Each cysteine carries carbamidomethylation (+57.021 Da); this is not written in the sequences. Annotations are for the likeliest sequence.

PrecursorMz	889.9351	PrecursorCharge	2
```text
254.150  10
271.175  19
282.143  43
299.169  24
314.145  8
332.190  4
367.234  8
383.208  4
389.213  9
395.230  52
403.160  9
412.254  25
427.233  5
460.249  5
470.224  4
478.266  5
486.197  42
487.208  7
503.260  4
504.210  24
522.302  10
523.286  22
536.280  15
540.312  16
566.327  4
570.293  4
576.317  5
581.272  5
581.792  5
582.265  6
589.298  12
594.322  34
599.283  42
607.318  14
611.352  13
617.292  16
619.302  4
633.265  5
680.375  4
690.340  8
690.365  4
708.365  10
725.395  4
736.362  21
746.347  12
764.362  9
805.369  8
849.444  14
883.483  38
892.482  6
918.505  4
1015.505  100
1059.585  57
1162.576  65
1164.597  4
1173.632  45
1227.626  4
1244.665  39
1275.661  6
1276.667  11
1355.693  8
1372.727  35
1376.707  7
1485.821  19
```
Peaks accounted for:
- y4+, 460.249
- y5+, 589.298
- y6+, 690.340
- y7+, 805.369
- y9+, 1015.505
- y10+, 1162.576
- y10++, 581.792
- y11+, 1275.661
- y12+, 1376.707
- b3+, 403.160
- b4+, 504.210
- b5+, 617.292
- b6+, 764.362
- b4-H2O+, 486.197
- b5-H2O+, 599.283
- b6-H2O+, 746.347
- a6+, 736.362
Match: TDWTIFPLDTEDAVR - high
Elemental formula: C80H119N19O27 | Calculated mass: 1777.8523 Da | Precursor mass error: +1.9 ppm | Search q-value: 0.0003 | From protein: Beta-galactosidase (GLB1, P16278) | Residues: 507-521 | Organism: Homo sapiens | Neutral mass: 1777.856 Da | Residues whose order the peaks leave open: T1-W3, P7-L8, D12-R15

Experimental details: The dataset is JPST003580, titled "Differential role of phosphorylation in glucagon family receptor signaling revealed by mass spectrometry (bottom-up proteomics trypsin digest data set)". In terms of species, the sample is from Homo sapiens. Sample conditions: strain: FreeStyle 293-F; material: cells; treatment: vehicle (DMSO); time: 10 min. Enzymatic digestion was performed using trypsin.